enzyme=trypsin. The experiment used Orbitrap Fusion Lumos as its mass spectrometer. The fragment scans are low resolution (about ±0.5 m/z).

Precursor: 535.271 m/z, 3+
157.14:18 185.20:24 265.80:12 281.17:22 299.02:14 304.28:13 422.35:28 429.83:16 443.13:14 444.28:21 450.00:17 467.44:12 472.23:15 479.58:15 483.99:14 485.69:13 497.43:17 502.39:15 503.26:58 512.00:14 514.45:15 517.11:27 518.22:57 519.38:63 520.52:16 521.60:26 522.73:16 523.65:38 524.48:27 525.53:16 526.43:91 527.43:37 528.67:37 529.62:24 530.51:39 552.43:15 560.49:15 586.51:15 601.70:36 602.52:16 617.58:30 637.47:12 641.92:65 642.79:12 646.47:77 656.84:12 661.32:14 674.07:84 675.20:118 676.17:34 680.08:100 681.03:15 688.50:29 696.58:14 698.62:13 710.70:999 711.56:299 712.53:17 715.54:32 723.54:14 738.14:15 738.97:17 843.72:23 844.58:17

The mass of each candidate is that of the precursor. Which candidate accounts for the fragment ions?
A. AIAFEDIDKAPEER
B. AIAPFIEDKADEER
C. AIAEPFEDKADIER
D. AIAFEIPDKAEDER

Pick A, AIAFEDIDKAPEER. Tally of matched b and y ions: 13 for A, 8 for B, 5 for C and 7 for D.

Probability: 99%
Fragment annotation: 185.20 is b2; 530.51 is y4; 675.20 is y11++; 710.70 is y12++; 715.54 is b13++